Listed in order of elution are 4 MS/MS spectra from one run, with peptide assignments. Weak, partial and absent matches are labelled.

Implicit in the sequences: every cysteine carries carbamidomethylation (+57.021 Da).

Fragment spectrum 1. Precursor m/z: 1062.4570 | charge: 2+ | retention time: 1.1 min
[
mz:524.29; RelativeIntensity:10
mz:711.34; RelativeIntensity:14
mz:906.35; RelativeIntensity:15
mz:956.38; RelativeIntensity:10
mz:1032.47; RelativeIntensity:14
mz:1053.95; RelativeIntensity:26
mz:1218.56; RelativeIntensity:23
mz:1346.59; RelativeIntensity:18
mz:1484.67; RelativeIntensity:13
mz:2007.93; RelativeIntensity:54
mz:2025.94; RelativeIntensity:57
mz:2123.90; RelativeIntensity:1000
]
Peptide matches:
* VISHSS[Phospho]SGAGESAYNTFSSR, 40%
* VISHSSS[Phospho]GAGESAYNTFSSR, 35%
* VISHS[Phospho]SSGAGESAYNTFSSR, 5%
* VIS[Phospho]HSSSGAGESAYNTFSSR, 5%
The site of the modification is ambiguous.
Precursor neutral mass: 2122.899 Da
Matched peaks (first sequence):
  524.29 b5
  711.34 y6
  906.35 b9
  956.38 y18++
  1032.47 y9
  1053.95 precursor-NH3++
  1218.56 y11
  1346.59 y13
  2123.90 precursor

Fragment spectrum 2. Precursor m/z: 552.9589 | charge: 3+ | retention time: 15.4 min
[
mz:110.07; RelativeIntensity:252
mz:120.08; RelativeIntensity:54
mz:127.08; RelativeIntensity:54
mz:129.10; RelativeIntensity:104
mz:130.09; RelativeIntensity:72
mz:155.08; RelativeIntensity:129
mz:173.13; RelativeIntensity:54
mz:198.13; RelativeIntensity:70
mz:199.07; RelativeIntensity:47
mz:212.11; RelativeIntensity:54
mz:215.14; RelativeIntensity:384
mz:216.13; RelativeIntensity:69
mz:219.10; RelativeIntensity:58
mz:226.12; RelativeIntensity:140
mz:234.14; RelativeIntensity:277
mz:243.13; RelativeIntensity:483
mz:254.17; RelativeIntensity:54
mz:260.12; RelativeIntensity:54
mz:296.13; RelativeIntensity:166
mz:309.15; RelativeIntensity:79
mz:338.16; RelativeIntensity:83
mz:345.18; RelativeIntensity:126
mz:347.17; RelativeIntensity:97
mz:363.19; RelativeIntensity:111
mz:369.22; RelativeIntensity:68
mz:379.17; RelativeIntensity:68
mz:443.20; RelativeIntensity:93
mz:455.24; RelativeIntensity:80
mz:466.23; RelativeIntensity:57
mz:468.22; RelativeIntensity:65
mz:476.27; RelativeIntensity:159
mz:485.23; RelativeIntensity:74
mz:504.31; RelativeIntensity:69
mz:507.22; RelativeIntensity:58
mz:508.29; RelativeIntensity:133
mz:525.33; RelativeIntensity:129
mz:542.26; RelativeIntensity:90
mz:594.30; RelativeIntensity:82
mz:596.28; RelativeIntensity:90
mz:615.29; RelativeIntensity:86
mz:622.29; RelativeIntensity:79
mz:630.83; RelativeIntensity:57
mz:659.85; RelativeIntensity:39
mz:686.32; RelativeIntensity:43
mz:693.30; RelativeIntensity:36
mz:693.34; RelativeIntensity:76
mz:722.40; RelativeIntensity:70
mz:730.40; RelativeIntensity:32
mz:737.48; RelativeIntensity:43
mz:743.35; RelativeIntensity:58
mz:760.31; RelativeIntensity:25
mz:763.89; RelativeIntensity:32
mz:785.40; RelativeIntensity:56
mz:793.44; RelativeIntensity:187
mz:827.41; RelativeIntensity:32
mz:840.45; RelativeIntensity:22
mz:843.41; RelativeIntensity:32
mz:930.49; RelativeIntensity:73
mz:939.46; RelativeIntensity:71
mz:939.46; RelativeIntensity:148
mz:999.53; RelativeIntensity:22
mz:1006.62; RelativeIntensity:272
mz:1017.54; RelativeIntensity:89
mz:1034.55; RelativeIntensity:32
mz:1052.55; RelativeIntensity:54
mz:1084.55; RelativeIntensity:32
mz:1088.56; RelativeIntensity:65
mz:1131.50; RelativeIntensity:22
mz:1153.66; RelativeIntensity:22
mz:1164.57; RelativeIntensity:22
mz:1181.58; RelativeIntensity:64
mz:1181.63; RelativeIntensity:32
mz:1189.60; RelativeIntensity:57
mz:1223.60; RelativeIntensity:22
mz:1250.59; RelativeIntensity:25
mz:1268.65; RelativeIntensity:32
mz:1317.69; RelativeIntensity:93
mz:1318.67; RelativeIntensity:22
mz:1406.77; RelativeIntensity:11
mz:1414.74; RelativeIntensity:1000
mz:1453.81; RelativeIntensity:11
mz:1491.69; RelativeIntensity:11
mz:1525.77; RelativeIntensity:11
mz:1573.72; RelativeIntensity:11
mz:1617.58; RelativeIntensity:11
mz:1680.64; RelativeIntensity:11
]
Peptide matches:
* LEPGATASHAFVLESK, 99%
Precursor neutral mass: 1655.855 Da | Residues the ladder does not order: L1-E2, F11-V12, S15-K16
Matched peaks:
  110.07 immonium H
  120.08 immonium F
  127.08 int. PG-CO
  129.10 y1-H2O
  130.09 y1-NH3
  155.08 int. PG
  215.14 a2
  216.13 y2-H2O
  226.12 int. PGA
  234.14 y2
  243.13 b2
  260.12 int. TAS
  296.13 int. ASH
  345.18 y3-H2O
  363.19 y3
  476.27 y4
  485.23 int. PGATAS
  630.83 y12++
  722.40 y6
  763.89 y15-NH3++
  793.44 y7
  930.49 y8
  999.53 y9-H2O
  1017.54 y9
  1088.56 y10
  1181.58 b12
  1189.60 y11
  1317.69 y13
  1414.74 y14
  1525.77 y15-H2O

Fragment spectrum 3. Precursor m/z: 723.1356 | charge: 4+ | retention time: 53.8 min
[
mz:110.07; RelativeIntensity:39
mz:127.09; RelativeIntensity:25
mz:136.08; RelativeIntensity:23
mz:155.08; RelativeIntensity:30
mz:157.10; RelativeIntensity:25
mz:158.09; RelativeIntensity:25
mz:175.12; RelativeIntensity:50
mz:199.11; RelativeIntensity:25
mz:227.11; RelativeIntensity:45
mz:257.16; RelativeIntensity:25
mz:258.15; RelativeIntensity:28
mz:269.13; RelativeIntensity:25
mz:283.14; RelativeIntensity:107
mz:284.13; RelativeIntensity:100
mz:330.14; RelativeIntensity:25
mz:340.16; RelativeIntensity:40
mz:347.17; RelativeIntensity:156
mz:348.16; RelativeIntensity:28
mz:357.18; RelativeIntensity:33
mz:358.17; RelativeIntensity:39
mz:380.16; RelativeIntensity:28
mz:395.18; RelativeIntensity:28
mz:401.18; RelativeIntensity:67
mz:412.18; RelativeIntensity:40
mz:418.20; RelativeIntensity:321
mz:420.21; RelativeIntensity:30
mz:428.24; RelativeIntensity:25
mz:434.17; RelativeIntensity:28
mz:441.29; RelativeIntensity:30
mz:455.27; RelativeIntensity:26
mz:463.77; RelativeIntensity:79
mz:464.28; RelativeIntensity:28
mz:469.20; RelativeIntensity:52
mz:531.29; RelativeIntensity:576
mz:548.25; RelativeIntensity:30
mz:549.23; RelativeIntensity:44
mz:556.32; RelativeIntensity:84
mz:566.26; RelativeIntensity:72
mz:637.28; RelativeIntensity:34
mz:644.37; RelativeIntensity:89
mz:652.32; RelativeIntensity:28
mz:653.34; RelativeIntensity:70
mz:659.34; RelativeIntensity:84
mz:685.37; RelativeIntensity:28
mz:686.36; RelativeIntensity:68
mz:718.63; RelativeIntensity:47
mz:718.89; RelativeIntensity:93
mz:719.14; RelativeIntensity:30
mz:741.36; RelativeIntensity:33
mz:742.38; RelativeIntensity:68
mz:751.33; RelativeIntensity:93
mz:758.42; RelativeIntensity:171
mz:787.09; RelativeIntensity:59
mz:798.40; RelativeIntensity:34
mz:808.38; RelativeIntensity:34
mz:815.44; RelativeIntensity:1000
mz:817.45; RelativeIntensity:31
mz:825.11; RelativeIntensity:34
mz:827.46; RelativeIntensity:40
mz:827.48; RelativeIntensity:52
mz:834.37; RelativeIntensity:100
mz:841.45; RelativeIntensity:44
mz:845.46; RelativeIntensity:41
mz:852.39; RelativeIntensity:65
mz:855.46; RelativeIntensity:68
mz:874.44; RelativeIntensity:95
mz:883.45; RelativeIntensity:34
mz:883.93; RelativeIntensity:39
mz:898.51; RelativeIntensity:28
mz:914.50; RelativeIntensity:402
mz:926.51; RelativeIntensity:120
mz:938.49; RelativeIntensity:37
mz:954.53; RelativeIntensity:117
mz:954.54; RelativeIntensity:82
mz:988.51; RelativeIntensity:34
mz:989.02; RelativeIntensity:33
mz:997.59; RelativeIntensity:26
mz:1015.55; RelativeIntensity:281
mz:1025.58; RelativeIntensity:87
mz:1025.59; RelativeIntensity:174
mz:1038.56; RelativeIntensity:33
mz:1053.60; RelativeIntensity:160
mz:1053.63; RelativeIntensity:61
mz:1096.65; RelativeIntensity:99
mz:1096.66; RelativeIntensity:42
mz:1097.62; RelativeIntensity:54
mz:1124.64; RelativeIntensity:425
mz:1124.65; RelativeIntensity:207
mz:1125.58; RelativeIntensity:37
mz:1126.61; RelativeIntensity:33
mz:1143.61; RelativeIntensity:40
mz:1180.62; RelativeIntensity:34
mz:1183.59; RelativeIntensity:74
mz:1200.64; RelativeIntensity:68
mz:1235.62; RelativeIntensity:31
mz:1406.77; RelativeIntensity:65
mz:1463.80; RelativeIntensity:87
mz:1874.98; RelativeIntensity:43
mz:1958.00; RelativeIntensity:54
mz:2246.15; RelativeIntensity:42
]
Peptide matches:
* RGVKDEGLVVAPGQGPEGQTVGNIIAGDR, 99%
Precursor neutral mass: 2888.513 Da | Residues the ladder does not order: R1-V3, P12-Q14, P16-E17, G27-R29
Matched peaks:
  155.08 int. PG
  157.10 b3++
  158.09 y1-NH3
  283.14 int. PGQ
  284.13 int. GPE
  330.14 y3-NH3
  340.16 int. PGQG
  347.17 y3
  357.18 int. IAGD
  401.18 y4-NH3
  412.18 int. QGPE
  418.20 y4
  428.24 b8++
  441.29 b4
  531.29 y5
  556.32 b5
  644.37 y6
  659.34 b20+++
  685.37 b6
  718.63 precursor-H2O++++
  718.89 precursor-NH3++++
  719.14 precursor-NH3++++ isotope
  742.38 b7
  758.42 y7
  787.09 b24+++
  798.40 y8-NH3
  815.44 y8
  845.46 b17++
  855.46 b8
  874.44 y18-H2O++
  883.45 y18++
  914.50 y9
  954.53 b9
  988.51 b20++
  1015.55 y10
  1053.60 b10
  1096.65 a11
  1124.64 b11
  1125.58 y11-H2O
  1143.61 y11
  1183.59 y12-NH3
  1200.64 y12
  1406.77 b14
  1463.80 b15
  1874.98 b19
  1958.00 b20-H2O
  2246.15 b23

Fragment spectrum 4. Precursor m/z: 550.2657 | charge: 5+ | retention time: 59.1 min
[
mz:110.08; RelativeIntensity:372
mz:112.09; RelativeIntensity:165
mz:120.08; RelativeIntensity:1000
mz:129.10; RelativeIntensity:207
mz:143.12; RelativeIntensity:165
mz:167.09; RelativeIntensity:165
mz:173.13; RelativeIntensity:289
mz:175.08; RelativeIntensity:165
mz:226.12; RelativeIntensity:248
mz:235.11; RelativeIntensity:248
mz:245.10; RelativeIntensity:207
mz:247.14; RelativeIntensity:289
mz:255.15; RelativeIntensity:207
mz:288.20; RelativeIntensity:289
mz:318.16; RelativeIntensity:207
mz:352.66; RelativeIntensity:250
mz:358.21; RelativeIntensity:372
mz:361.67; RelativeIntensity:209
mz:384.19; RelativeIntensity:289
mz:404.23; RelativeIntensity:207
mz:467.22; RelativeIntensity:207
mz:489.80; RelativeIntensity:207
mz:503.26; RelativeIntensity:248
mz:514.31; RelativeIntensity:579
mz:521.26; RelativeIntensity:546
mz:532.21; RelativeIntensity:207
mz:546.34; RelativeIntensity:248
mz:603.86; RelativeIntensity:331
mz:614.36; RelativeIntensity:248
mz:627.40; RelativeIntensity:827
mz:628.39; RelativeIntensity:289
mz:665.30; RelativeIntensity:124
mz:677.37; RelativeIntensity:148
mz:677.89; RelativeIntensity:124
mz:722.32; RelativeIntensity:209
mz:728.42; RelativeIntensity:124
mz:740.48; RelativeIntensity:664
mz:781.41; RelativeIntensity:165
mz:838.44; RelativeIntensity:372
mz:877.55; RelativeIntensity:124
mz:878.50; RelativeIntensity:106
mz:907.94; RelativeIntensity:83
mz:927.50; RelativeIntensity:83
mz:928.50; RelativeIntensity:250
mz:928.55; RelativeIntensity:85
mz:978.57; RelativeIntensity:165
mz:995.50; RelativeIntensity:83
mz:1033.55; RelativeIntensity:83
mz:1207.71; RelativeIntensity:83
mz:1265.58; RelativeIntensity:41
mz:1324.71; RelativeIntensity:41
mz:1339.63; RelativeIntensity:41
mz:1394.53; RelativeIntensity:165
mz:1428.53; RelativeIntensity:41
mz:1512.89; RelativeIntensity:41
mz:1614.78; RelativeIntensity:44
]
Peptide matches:
* RSAS[Phospho]HNSLSGSDDFDLTHLLNKPR, 45%
* RS[Phospho]ASHNSLSGSDDFDLTHLLNKPR, 40%
* another sequence or form, 15%
The site of the modification is ambiguous.
Precursor neutral mass: 2746.292 Da
Matched peaks (first sequence):
  112.09 immonium R-NH3
  120.08 immonium F
  245.10 b6+++
  318.16 b6-H3PO4++
  361.67 b7-H3PO4++
  384.19 b4-H3PO4
  489.80 y8++
  514.31 y4
  521.26 b5-H3PO4
  546.34 y9++
  627.40 y5
  677.37 y11++
  722.32 b7-H3PO4
  740.48 y6
  907.94 y16++
  978.57 y8
  1394.53 b13

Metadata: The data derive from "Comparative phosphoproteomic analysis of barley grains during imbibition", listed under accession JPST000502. Embryos from imbibed half-grains were extracted in 8 M urea, digested with Lys-C and trypsin, and SDB-XC desalted. Phosphopeptides were enriched by HAMMOC titania tips and analysed by LC-MS/MS on a TripleTOF 5600. Recorded for this sample: organism: Hordeum vulgare; strain: Golden Promise; material: embryo; extract: phosphopeptide enrichment (HAMMOC, titania). The digesting enzyme was trypsin. Instrument | TripleTOF 5600.